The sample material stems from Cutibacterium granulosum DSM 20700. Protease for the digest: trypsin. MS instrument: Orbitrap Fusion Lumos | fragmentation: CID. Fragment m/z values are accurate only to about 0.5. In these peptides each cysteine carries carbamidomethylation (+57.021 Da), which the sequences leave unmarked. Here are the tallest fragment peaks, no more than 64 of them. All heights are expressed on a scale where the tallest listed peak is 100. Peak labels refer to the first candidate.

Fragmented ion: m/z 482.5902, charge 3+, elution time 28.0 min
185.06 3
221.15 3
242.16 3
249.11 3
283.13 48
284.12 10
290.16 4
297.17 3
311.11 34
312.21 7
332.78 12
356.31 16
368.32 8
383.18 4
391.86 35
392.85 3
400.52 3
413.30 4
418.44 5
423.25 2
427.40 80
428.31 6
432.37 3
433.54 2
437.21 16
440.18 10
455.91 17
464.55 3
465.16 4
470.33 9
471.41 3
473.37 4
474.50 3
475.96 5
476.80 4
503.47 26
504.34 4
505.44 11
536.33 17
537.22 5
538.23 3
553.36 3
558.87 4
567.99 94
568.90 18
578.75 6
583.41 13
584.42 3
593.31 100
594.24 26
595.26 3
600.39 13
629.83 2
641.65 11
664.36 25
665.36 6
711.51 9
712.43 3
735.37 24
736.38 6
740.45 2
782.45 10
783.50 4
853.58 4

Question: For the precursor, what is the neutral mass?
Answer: With 1.00728 as the proton mass, (m/z − 1.00728) × 3 = 1444.749 Da.

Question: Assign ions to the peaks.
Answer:
* 290.16 = y2
* 332.78 = y6²⁺
* 356.31 = b6²⁺
* 368.32 = y7²⁺
* 391.86 = b7²⁺
* 427.40 = b8²⁺
* 432.37 = y8²⁺
* 437.21 = y3
* 455.91 = b9²⁺
* 470.33 = b4
* 471.41 = b4 13C
* 505.44 = b10²⁺
* 536.33 = y4
* 537.22 = y4 13C
* 553.36 = y10²⁺
* 583.41 = b5
* 584.42 = b5 13C
* 593.31 = y5
* 594.24 = y5 13C
* 664.36 = y6
* 665.36 = y6 13C
* 711.51 = b6
* 712.43 = b6 13C
* 735.37 = y7
* 736.38 = y7 13C
* 782.45 = b7
* 783.50 = b7 13C
* 853.58 = b8

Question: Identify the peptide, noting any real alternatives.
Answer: {"RALEIQAAGVM(ox)DR": "near certain"}